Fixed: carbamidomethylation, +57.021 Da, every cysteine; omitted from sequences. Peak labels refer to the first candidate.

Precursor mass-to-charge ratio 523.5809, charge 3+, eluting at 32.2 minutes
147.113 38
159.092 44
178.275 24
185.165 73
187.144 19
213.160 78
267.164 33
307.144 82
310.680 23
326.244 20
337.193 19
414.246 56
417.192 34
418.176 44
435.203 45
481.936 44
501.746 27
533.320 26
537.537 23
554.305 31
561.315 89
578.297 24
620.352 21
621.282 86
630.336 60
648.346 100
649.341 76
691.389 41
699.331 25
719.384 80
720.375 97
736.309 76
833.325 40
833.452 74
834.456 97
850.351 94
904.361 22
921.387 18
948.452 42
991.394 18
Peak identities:
y1 +K: 147.113
y2 +C: 307.144
y3 +Q: 435.203
y4 +W: 621.282
y5 +D: 736.309
y6 +N: 850.351
y7 +A: 921.387
b4: 414.246
b5 +F: 561.315
b6 +S: 648.346
b7 +A: 719.384
b9 +ND: 948.452
y3-18: 417.192
y3-17: 418.176
y6-17: 833.325
y7-17: 904.361
y8-17: 991.394
b6-18: 630.336
a5: 533.320
a6: 620.352
a7: 691.389
imm W: 159.092
Rank 1: SRGLFSANDWQCK
Est. probability: 99%
Modifications: only the fixed ones | Chemical formula: C67H101N21O21S | Calculated monoisotopic mass: 1567.7202 Da | Error: +0.5 ppm | Explained intensity: 59% | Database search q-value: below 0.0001 | Neutral mass: 1567.721 Da | Residues whose order the peaks leave open: S1-L4

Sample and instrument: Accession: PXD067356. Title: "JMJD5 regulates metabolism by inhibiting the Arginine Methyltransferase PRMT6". Species listed for the study: Homo sapiens and Mus musculus. Sample details: genotype: JMJD5 wild type. Peptides were generated by digestion with trypsin. MS instrument: Orbitrap Fusion Lumos | fragmentation: HCD.